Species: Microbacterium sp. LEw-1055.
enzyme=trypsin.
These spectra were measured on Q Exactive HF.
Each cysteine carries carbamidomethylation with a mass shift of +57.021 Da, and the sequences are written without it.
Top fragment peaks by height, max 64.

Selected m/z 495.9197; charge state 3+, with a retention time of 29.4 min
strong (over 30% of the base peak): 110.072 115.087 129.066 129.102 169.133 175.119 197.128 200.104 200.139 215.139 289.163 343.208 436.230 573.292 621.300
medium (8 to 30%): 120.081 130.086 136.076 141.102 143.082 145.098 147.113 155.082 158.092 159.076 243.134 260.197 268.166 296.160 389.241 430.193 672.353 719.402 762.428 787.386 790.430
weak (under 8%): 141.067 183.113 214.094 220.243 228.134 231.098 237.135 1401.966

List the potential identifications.
ELAAGEKDVHFGGR, very high

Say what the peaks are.
  110.072 imm. H
  120.081 imm. F
  158.092 y1-NH3
  175.119 y1
  200.104 internal-AAG
  215.139 a2
  243.134 b2
  289.163 y3
  296.160 b3-H2O
  430.193 internal-GEKD
  436.230 y4
  573.292 y5
  672.353 y6
  787.386 y7